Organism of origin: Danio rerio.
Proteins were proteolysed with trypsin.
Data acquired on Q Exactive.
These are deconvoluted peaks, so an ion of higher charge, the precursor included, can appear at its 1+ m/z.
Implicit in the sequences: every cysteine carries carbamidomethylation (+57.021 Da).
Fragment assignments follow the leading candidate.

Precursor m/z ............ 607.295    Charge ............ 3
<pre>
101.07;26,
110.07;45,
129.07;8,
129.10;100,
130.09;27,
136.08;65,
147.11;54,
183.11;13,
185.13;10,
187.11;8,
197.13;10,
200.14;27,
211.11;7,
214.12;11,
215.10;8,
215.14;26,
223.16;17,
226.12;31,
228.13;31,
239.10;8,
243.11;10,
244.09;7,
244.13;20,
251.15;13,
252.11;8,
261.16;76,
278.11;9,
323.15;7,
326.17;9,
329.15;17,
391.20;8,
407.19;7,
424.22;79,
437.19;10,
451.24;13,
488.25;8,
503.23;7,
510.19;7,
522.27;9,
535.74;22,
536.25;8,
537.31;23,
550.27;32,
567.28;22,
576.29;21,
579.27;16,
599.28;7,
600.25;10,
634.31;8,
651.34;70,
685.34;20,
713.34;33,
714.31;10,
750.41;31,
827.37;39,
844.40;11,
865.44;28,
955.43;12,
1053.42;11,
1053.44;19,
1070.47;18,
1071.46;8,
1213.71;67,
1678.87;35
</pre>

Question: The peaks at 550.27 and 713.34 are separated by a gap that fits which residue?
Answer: Spacing 163.07 -> tyrosine (Y), residue mass 163.06.

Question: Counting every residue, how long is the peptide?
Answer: It has 15 residues.

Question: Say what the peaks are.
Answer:
* 101.07 = immonium Q
* 110.07 = immonium H
* 129.10 = y1-H2O
* 130.09 = y1-NH3
* 136.08 = immonium Y
* 147.11 = y1
* 187.11 = int DV-CO
* 200.14 = a2
* 211.11 = b2-NH3
* 214.12 = int VN
* 215.10 = int DV
* 228.13 = b2
* 243.11 = int NQ
* 244.09 = int QD
* 244.13 = y2-NH3
* 252.11 = int NH
* 261.16 = y2
* 278.11 = int YN
* 326.17 = y5++
* 329.15 = int DVN
* 391.20 = int NIY
* 407.19 = y3-NH3
* 424.22 = y3
* 437.19 = int NNHA
* 488.25 = y8-H2O++
* 522.27 = a5
* 535.74 = b9++
* 537.31 = y4
* 550.27 = b5
* 634.31 = y5-NH3
* 651.34 = y5
* 685.34 = a6
* 713.34 = b6
* 750.41 = y6
* 827.37 = b7
* 865.44 = y7
* 955.43 = b8
* 1053.44 = b9-NH3
* 1070.47 = b9

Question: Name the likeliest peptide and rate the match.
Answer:
#1 LNNHAYNQDVNIYNK	almost certain

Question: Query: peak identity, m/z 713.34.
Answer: m/z 713.34, ion b6, the first 6 residues (LNNHAY), charge 1+.

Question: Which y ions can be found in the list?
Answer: y1, y2, y3, y4, y5, y6 and y7.